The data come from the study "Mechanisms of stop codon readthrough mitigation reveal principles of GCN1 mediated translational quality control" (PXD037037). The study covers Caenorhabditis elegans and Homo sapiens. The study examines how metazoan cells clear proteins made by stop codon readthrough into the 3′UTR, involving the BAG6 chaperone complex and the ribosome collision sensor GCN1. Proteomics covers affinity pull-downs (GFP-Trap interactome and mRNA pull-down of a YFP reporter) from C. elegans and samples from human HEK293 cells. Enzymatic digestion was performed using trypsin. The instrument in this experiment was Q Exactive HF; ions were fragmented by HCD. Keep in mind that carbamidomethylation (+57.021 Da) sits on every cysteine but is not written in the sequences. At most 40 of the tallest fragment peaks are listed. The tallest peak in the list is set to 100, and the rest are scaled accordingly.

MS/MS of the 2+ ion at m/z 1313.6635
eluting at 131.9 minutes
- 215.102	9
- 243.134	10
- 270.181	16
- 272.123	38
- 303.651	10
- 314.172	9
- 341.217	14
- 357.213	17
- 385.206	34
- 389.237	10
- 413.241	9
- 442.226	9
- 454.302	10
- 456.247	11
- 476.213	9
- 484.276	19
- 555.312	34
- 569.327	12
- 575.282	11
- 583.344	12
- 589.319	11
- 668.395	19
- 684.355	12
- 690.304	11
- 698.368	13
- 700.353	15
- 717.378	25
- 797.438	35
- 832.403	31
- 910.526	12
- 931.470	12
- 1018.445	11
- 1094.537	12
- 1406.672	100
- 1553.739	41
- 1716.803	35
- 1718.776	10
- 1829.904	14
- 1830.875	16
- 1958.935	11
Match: DVGIVALEIYFPSQYVDQAELEK, confident, 99%
Mods: none | Formula: C121H184N26O39 | Theoretical neutral mass: 2625.3214 Da | Cleavages seen: 16 of 22 | Stretches of unproven order: D1-V2, P12-Q14, A19-E20, L21-K23
Ion assignments: 215.102 = b2, 243.134 = int(LE), 270.181 = int(VGI), 272.123 = b3, 314.172 = int(ALE), 341.217 = int(GIVA), 357.213 = a4, 385.206 = b4, 389.237 = y3, 413.241 = int(VALE), 442.226 = int(QAEL), 476.213 = int(PSQY), 484.276 = b5, 555.312 = b6, 575.282 = int(PSQYV), 589.319 = y5, 668.395 = b7, 690.304 = int(PSQYVD), 700.353 = y6-NH3, 717.378 = y6, 797.438 = b8, 832.403 = y7, 910.526 = b9, 931.470 = y8, 1094.537 = y9, 1406.672 = y12, 1553.739 = y13, 1716.803 = y14, 1829.904 = y15, 1958.935 = y16